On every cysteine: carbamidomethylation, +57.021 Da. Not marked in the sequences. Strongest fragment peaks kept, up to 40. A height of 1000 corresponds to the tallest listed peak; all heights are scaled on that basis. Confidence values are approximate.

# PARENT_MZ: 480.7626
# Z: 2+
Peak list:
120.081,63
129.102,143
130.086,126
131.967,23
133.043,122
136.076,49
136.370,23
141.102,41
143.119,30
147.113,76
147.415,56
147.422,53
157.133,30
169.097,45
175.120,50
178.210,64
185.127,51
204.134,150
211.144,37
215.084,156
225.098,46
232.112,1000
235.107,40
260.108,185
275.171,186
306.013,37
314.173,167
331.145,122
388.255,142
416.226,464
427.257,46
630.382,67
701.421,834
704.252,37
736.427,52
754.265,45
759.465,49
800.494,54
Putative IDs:
1. CVALELAGK, 99%
Elemental formula: C41H73N11O13S; Protein: Uncharacterized protein LOC113500651 (LOC113500651, A0A7E5WA12); Protein positions: 168-176; Measured neutral mass: 959.511 Da; Order taken from the database: L4-E5
Fragment assignments: 129.102 (y1-H2O+), 130.086 (y1-NH3+), 133.043 (a1+), 147.113 (y1+), 157.133 (internal AL-CO), 185.127 (internal AL), 204.134 (y2+), 232.112 (a2+), 260.108 (b2+), 275.171 (y3+), 314.173 (internal ALE), 331.145 (b3+), 388.255 (y4+), 427.257 (internal ALEL), 630.382 (y6+), 701.421 (y7+), 800.494 (y8+)

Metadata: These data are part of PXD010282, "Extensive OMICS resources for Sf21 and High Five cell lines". The study's record names Spodoptera frugiperda and Trichoplusia ni. The sample: strain: High Five; material: cells; extract: tryptic peptides, high pH reversed-phase prefractionated; method: MaxQuant Andromeda peak list, HCD FTMS. Proteins were proteolysed with trypsin. Fragments with a clear isotope pattern were recalculated as singly charged ions.